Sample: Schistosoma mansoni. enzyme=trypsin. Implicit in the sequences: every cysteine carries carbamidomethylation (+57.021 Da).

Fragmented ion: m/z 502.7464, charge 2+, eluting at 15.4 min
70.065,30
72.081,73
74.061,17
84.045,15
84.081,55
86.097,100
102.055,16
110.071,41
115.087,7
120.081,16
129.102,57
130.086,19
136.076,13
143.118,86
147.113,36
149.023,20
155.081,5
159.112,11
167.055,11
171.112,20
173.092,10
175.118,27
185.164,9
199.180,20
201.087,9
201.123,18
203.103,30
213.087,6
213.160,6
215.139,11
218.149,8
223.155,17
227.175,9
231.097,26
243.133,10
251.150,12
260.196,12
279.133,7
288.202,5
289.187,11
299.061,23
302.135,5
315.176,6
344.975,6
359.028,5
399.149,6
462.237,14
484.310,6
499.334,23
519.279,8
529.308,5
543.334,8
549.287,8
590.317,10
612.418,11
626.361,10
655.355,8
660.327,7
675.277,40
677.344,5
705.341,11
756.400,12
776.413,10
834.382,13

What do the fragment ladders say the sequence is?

The precursor, m/z 502.7464 with charge state 2+, has neutral mass 1003.478 Da.

Starting from water plus a proton (19.018), the y series reads from the C-terminus:
y1 147.113: +128.095 = K
y2 218.149: +71.036 = A
y3 289.187: +71.038 = A
y5 519.279: +230.092 = tentatively E + T, or M + V, order unknown
y6 590.317: +71.038 = A
y7 705.341: +115.024 = D
y8 834.382: +129.041 = E
Step from the final y ion to the whole peptide (MH+): 170.10 = tentatively A + V, or G + L/I, order unknown

The steps fix <170.10>EDA<230.092>AAK, where a mass stands for residues that they leave open.

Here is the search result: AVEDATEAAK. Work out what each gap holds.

- AV: calculated 170.106, observed 170.10
- TE: calculated 230.090, observed 230.092
The whole peptide comes to 1003.482 Da, against 1003.478 measured.

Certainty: secure
Peak identities: y1 (147.113), y2 (218.149), y3 (289.187), y5 (519.279), y6 (590.317), y7 (705.341), y8 (834.382), b2 (171.112), y1-H2O (129.102), y1-NH3 (130.086), y2-NH3 (201.123), a2 (143.118), ATE internal (302.135), immonium V (72.081), immonium T (74.061), immonium E-H2O (84.045), immonium K-NH3 (84.081), immonium E (102.055)